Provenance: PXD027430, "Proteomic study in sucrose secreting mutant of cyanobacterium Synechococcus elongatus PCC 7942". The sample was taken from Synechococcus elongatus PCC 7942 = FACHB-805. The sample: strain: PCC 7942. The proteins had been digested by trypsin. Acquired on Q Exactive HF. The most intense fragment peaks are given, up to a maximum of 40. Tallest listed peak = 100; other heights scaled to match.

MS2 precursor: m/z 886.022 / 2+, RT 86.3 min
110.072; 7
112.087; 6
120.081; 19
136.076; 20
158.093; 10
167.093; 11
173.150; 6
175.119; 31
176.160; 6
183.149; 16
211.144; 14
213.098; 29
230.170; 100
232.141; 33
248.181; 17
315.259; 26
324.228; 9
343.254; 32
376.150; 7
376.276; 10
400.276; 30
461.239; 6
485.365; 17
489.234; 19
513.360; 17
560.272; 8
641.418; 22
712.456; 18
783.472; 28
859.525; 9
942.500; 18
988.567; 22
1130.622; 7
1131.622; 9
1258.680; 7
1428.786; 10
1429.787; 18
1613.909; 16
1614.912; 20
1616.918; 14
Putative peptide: [TMT6plex]-LGIQAFEPILVEGR (0.99)
Share of listed intensity explained: 68%
Bond coverage: 9 of 13
Residues the ladder does not order: P8-E12
Ion assignments: 175.119 is y1 | 232.141 is y2 | 783.472 is y7 | 1130.622 is y10 | 1258.680 is y11 | 1428.786 is y13 | 343.254 is b1 | 400.276 is b2 | 513.360 is b3 | 641.418 is b4 | 712.456 is b5 | 859.525 is b6 | 988.567 is b7 | 158.093 is y1-17 | 315.259 is a1 | 485.365 is a3 | 183.149 is int PI-28 | 211.144 is int PI | 324.228 is int PIL | 112.087 is immonium R-17 | 120.081 is immonium F | 230.170 is tag ion | 1131.622 is y10 isotope